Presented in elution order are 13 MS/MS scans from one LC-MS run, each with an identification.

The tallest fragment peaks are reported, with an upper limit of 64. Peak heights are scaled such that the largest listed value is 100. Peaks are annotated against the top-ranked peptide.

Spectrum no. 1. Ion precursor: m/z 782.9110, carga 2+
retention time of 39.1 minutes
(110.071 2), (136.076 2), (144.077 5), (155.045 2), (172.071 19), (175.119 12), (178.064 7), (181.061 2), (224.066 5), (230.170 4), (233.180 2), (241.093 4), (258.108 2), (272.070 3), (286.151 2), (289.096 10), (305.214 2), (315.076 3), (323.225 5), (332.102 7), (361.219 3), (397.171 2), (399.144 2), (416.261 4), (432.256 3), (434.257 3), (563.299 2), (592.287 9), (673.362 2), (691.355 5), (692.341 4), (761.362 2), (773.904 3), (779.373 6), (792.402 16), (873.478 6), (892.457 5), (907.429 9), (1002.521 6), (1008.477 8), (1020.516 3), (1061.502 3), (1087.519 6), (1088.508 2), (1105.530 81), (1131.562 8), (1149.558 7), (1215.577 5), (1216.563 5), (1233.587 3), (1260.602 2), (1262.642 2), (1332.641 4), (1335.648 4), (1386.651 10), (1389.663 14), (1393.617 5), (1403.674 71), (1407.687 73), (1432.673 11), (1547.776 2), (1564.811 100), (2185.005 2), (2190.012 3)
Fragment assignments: 175.119 (y1) | 416.261 (y3) | 673.362 (y5) | 873.478 (y7) | 1002.521 (y8) | 1131.562 (y9) | 434.257 (b1) | 563.299 (b2) | 692.341 (b3) | 779.373 (b4) | 892.457 (b5) | 1020.516 (b6) | 1149.558 (b7) | 1262.642 (b8) | 286.151 (y2-NH3) | 761.362 (b4-H2O) | 773.904 (p-H2O 2+) | 1564.811 (p) | 305.214 (tag ion)
Possible peptides:
- [+304.2071]-EEESIQEIQR (prob. 90%)

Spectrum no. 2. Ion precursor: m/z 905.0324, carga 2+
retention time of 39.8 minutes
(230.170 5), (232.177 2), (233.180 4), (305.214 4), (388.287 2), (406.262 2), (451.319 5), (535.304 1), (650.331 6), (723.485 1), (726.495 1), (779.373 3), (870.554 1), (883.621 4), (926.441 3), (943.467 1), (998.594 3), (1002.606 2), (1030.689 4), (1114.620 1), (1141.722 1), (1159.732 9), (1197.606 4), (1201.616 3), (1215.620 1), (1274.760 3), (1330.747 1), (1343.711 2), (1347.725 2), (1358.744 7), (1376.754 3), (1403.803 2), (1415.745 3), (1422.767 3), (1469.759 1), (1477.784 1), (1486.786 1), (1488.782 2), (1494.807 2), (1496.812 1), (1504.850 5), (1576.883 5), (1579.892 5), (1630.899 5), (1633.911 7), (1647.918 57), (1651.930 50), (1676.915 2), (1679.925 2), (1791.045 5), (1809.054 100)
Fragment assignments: 451.319 (y1) | 883.621 (y2) | 1030.689 (y3) | 1159.732 (y4) | 1274.760 (y5) | 1403.803 (y6) | 406.262 (b1) | 535.304 (b2) | 650.331 (b3) | 779.373 (b4) | 926.441 (b5) | 1358.744 (b6) | 1141.722 (y4-H2O) | 1330.747 (a6) | 1809.054 (p) | 305.214 (tag ion)
Possible peptides:
- [+304.2071]-TEDEFK[+304.2071]K[+304.2071] (prob. 90%)

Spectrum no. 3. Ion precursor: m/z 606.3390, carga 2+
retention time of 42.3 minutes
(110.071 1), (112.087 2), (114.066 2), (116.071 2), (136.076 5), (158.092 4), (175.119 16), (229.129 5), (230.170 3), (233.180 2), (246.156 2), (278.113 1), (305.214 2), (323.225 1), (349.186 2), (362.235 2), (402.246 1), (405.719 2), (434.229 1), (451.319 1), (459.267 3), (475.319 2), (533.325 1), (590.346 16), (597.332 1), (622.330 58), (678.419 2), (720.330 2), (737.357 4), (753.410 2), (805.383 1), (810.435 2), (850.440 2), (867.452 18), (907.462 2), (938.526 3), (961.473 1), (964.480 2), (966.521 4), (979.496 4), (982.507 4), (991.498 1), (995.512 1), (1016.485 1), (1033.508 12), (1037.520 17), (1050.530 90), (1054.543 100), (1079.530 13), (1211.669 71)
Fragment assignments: 175.119 (y1) | 246.156 (y2) | 402.246 (y4) | 459.267 (y5) | 622.330 (y6) | 737.357 (y7) | 850.440 (y8) | 362.235 (b1) | 475.319 (b2) | 590.346 (b3) | 753.410 (b4) | 810.435 (b5) | 867.452 (b6) | 966.521 (b7) | 158.092 (y1-NH3) | 229.129 (y2-NH3) | 720.330 (y7-NH3) | 938.526 (a7) | 597.332 (p-H2O 2+) | 1211.669 (p) | 278.113 (internal YGG) | 112.087 (immonium R-NH3) | 136.076 (immonium Y) | 305.214 (tag ion)
Possible peptides:
- [+304.2071]-GLDYGGVAR (prob. 99%)

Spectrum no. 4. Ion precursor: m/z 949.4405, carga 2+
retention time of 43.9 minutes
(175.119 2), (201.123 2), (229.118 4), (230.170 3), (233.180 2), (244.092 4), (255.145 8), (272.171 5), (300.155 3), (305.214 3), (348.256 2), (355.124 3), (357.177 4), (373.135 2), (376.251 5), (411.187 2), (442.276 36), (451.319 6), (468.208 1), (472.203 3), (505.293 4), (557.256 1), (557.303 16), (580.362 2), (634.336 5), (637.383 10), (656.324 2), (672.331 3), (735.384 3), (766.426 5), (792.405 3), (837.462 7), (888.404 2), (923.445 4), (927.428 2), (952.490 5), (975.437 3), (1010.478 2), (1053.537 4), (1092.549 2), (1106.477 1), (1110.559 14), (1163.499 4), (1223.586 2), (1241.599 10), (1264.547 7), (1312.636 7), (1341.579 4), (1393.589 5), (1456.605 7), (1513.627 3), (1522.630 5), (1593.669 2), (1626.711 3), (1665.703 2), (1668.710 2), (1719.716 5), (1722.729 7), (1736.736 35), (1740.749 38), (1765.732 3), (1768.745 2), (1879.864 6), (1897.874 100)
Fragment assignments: 175.119 (y1) | 272.171 (y2) | 442.276 (y4) | 557.303 (y5) | 672.331 (y6) | 888.404 (y8) | 975.437 (y9) | 1106.477 (y10) | 1163.499 (y11) | 1264.547 (y12) | 1393.589 (y13) | 1522.630 (y14) | 376.251 (b1) | 505.293 (b2) | 634.336 (b3) | 735.384 (b4) | 792.405 (b5) | 923.445 (b6) | 1010.478 (b7) | 1341.579 (b10) | 1456.605 (b11) | 1513.627 (b12) | 1626.711 (b13) | 255.145 (y2-NH3) | 348.256 (a1) | 1897.874 (p) | 305.214 (tag ion)
Possible peptides:
- [+304.2071]-AEETGMSSEDDGLPR (prob. 99%)

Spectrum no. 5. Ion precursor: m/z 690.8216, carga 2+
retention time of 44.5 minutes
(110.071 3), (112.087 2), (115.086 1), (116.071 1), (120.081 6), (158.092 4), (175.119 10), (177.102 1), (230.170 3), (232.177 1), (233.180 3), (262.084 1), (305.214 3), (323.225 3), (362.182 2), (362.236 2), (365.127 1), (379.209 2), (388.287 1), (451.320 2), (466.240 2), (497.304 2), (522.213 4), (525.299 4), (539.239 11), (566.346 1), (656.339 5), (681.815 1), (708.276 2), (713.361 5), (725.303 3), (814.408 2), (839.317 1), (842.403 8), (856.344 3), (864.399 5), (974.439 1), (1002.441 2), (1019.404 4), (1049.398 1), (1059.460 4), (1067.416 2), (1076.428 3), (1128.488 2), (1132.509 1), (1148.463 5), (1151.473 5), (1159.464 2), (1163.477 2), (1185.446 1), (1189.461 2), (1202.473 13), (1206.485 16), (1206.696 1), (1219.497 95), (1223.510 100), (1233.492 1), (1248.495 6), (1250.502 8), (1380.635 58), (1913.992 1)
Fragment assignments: 175.119 (y1) | 379.209 (y3) | 539.239 (y4) | 725.303 (y6) | 856.344 (y7) | 1019.404 (y8) | 362.236 (b1) | 525.299 (b2) | 656.339 (b3) | 713.361 (b4) | 842.403 (b5) | 1002.441 (b6) | 1059.460 (b7) | 158.092 (y1-NH3) | 362.182 (y3-NH3) | 522.213 (y4-NH3) | 708.276 (y6-NH3) | 839.317 (y7-NH3) | 497.304 (a2) | 814.408 (a5) | 974.439 (a6) | 681.815 (p-H2O 2+) | 1380.635 (p) | 112.087 (immonium R-NH3) | 120.081 (immonium F) | 305.214 (tag ion)
Possible peptides:
- [+304.2071]-GYMGEC[+57.0215]GFR (prob. 99%)

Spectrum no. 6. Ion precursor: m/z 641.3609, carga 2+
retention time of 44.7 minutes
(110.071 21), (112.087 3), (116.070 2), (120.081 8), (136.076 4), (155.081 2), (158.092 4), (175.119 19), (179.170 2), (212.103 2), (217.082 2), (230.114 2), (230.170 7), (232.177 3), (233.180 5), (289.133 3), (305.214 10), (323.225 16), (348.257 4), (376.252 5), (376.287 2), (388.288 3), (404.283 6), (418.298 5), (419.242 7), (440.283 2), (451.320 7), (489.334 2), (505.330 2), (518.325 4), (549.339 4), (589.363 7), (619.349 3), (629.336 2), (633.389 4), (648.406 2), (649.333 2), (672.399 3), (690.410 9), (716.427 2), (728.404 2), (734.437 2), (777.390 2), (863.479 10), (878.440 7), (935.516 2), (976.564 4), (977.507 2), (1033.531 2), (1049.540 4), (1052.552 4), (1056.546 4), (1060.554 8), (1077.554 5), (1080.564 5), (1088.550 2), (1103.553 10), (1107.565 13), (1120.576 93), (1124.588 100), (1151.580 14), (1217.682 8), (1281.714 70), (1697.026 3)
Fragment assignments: 175.119 (y1) | 419.242 (y3) | 649.333 (y5) | 777.390 (y6) | 878.440 (y7) | 404.283 (b1) | 505.330 (b2) | 633.389 (b3) | 734.437 (b4) | 863.479 (b5) | 976.564 (b6) | 158.092 (y1-NH3) | 289.133 (y2-NH3) | 716.427 (b4-H2O) | 376.287 (a1) | 1281.714 (p) | 112.087 (immonium R-NH3) | 305.214 (tag ion)
Possible peptides:
- [+304.2071]-VTQTELMR (prob. 90%)

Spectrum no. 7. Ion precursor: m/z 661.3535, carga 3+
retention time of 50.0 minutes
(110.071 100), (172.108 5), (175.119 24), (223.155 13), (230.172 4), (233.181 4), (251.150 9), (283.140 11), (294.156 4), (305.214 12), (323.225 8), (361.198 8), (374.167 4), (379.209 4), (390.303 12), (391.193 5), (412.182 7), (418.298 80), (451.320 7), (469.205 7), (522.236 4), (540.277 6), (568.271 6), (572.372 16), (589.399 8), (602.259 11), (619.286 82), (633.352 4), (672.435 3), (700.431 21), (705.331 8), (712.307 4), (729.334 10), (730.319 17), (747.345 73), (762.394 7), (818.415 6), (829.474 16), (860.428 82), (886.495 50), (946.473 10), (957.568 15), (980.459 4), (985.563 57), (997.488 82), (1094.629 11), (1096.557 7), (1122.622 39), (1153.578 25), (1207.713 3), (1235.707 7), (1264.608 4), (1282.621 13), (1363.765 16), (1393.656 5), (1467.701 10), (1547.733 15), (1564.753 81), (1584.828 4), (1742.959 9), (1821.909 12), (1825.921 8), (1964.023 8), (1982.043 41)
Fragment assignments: 175.119 (y1) | 391.193 (y3) | 522.236 (y4) | 619.286 (y5) | 747.345 (y6) | 860.428 (y7) | 997.488 (y8) | 1096.557 (y9) | 1153.578 (y10) | 1282.621 (y11) | 1467.701 (y13) | 1564.753 (y14) | 418.298 (b1) | 572.372 (b3) | 700.431 (b4) | 829.474 (b5) | 886.495 (b6) | 985.563 (b7) | 1122.622 (b8) | 1235.707 (b9) | 1363.765 (b10) | 374.167 (y3-NH3) | 602.259 (y5-NH3) | 729.334 (y6-H2O) | 730.319 (y6-NH3) | 980.459 (y8-NH3) | 1264.608 (y11-H2O) | 1393.656 (y12-NH3) | 1547.733 (y14-NH3) | 390.303 (a1) | 672.435 (a4) | 957.568 (a7) | 1094.629 (a8) | 1207.713 (a9) | 1982.043 (p) | 223.155 (internal HI-CO) | 251.150 (internal HI) | 283.140 (internal PGQ) | 294.156 (internal GVH) | 379.209 (internal HIQ) | 412.182 (internal PGQE) | 469.205 (internal PGQEG) | 568.271 (internal PGQEGV) | 110.071 (immonium H) | 305.214 (tag ion)
Possible peptides:
- [+304.2071]-LPGQEGVHIQPMSER (prob. 99%)

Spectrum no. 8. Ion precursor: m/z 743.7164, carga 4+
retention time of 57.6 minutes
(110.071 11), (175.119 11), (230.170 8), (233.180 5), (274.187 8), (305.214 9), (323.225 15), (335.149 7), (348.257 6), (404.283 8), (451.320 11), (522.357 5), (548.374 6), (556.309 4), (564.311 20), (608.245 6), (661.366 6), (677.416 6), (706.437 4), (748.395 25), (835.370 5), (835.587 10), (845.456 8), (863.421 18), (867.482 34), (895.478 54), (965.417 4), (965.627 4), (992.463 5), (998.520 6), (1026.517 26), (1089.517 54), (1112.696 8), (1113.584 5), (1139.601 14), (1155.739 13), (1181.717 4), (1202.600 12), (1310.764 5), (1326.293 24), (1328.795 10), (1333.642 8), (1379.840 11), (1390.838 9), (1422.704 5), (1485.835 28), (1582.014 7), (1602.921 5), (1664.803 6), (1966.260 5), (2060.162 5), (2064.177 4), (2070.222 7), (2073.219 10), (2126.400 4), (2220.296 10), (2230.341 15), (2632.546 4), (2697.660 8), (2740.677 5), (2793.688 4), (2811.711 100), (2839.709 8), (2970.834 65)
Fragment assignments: 175.119 (y1) | 274.187 (y2) | 748.395 (y6) | 845.456 (y7) | 1390.838 (y9) | 1602.921 (y11) | 1582.014 (b6) | 305.214 (tag ion)
Possible peptides:
- [+304.2071]-K[+304.2071]LSK[+304.2071]PDLK[+304.2071]PFTPEVR (prob. 90%)

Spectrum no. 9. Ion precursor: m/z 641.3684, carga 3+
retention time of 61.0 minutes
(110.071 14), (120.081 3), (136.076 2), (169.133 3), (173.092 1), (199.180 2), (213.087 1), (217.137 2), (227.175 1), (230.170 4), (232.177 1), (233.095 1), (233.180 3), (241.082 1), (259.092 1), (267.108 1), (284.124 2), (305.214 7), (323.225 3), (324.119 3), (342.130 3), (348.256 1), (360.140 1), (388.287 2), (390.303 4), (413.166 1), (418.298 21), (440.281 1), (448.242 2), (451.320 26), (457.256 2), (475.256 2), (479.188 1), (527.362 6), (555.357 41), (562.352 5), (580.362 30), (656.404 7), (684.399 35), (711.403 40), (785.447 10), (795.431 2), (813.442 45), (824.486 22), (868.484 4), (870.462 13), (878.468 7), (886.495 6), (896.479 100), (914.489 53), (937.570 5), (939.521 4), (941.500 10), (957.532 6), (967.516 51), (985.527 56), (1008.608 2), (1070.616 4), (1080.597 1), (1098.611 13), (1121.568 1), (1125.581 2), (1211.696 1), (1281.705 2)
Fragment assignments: 451.320 (y1) | 580.362 (y2) | 711.403 (y3) | 824.486 (y4) | 937.570 (y5) | 1008.608 (y6) | 418.298 (b1) | 555.357 (b2) | 684.399 (b3) | 813.442 (b4) | 914.489 (b5) | 985.527 (b6) | 1098.611 (b7) | 1211.696 (b8) | 562.352 (y2-H2O) | 795.431 (b4-H2O) | 896.479 (b5-H2O) | 967.516 (b6-H2O) | 1080.597 (b7-H2O) | 390.303 (a1) | 527.362 (a2) | 656.404 (a3) | 785.447 (a4) | 886.495 (a5) | 957.532 (a6) | 1070.616 (a7) | 173.092 (internal TA) | 199.180 (internal LL-CO) | 227.175 (internal LL) | 241.082 (internal EE-H2O) | 259.092 (internal EE) | 267.108 (internal HE) | 342.130 (internal EET-H2O) | 360.140 (internal EET) | 110.071 (immonium H) | 305.214 (tag ion)
Possible peptides:
- [+304.2071]-IHEETALLMEK[+304.2071] (prob. 99%)

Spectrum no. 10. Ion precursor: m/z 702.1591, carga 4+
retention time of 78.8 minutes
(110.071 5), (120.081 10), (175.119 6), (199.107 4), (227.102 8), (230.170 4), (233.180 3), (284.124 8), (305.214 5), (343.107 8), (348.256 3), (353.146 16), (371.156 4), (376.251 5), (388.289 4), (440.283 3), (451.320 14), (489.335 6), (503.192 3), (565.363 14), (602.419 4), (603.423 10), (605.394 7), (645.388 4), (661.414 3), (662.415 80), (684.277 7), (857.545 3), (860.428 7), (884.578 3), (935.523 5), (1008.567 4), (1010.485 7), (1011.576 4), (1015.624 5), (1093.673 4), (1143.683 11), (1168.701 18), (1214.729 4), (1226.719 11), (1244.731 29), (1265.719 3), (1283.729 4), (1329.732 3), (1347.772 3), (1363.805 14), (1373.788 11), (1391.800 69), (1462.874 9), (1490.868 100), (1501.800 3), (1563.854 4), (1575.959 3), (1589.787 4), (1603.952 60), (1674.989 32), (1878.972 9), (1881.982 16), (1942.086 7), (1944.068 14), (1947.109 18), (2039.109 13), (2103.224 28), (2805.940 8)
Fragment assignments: 451.320 (y1) | 565.363 (y2) | 662.415 (y3) | 884.578 (b2) | 1015.624 (b3) | 1143.683 (b4) | 1244.731 (b5) | 1391.800 (b6) | 1490.868 (b7) | 1603.952 (b8) | 1674.989 (b9) | 645.388 (y3-NH3) | 1226.719 (b5-H2O) | 1373.788 (b6-H2O) | 1363.805 (a6) | 1462.874 (a7) | 1575.959 (a8) | 199.107 (internal PE-CO) | 227.102 (internal PE) | 284.124 (internal PEG) | 371.156 (internal PEGS) | 120.081 (immonium F) | 305.214 (tag ion)
Possible peptides:
- [+304.2071]-K[+304.2071]FMQTFVLAPEGSVPNK[+304.2071] (prob. 99%)

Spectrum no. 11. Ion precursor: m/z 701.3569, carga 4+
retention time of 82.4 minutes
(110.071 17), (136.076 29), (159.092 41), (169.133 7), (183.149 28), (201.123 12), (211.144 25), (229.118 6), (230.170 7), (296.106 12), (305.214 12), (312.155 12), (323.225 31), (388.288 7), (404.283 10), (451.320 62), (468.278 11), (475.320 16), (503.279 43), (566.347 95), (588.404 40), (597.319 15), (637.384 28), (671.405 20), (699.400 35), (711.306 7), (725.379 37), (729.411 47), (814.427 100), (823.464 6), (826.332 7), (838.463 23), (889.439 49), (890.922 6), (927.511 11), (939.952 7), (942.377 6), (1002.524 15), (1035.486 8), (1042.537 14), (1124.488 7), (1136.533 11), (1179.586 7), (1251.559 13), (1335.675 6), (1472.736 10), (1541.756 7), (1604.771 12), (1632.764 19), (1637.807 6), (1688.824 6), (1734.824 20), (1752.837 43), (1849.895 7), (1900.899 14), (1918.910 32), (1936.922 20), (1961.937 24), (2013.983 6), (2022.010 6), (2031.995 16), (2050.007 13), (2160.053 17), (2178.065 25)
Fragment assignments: 451.320 (y1) | 566.347 (y2) | 637.384 (y3) | 823.464 (y4) | 468.278 (b1) | 597.319 (b2) | 725.379 (b3) | 838.463 (b4) | 1179.586 (b7) | 1335.675 (b9) | 1472.736 (b10) | 1632.764 (b11) | 939.952 (b13 2+) | 1849.895 (y13-H2O) | 1961.937 (b14-H2O) | 1604.771 (a11) | 110.071 (immonium H) | 136.076 (immonium Y) | 159.092 (immonium W) | 305.214 (tag ion)
Possible peptides:
- [+304.2071]-YEQLPEDVGHC[+57.0215]FVTWADK[+304.2071] (prob. 99%)

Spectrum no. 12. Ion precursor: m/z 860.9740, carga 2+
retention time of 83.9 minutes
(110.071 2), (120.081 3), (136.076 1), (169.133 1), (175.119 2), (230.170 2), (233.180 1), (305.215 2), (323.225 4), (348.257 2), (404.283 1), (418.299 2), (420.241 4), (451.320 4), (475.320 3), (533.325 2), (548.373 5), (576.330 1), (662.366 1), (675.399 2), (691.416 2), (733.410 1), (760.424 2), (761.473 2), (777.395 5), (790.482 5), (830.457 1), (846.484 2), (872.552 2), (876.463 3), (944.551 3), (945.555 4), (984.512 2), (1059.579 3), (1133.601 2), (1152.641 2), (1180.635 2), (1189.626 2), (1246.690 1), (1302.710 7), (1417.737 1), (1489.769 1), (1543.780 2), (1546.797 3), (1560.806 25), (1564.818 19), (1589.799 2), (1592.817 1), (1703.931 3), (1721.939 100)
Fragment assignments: 175.119 (y1) | 944.551 (y9) | 1059.579 (y10) | 420.241 (b1) | 533.325 (b2) | 662.366 (b3) | 777.395 (b4) | 876.463 (b5) | 1133.601 (b8) | 1246.690 (b9) | 305.215 (tag ion)
Possible peptides:
- [+304.2071]-DIEDVLSGIQTAR (prob. 90%)

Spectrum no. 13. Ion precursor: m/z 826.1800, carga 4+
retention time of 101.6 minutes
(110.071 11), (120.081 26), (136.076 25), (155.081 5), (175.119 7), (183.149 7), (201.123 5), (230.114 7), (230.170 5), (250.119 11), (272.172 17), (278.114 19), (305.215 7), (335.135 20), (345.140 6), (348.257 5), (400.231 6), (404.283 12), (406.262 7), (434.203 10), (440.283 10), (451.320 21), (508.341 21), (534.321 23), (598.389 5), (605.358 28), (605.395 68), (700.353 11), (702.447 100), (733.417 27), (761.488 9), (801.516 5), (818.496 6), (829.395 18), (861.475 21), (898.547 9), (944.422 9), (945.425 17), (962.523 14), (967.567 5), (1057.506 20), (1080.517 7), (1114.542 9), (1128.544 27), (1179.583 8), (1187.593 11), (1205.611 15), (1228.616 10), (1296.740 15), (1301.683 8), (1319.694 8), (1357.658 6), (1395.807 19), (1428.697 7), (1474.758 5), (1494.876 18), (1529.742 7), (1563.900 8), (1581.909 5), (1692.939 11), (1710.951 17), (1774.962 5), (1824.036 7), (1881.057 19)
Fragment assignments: 175.119 (y1) | 272.172 (y2) | 400.231 (y3) | 700.353 (y5) | 829.395 (y6) | 944.422 (y7) | 1057.506 (y8) | 1128.544 (y9) | 406.262 (b1) | 534.321 (b2) | 605.358 (b3) | 733.417 (b4) | 861.475 (b5) | 962.523 (b6) | 1205.611 (b8) | 1187.593 (b8-H2O) | 345.140 (internal TQD) | 305.215 (tag ion)
Possible peptides:
- [+304.2071]-TQAQQTQDLLTQLTAEVAIDENWQPR (prob. 99%)

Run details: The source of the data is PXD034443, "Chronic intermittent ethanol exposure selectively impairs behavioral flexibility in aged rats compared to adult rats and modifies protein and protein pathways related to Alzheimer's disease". Biological source: Rattus norvegicus. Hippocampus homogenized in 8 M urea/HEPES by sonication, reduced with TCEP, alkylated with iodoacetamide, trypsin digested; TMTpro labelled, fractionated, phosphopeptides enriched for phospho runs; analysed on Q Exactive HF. The enzyme used for digestion was trypsin. Instrument | Q Exactive HF.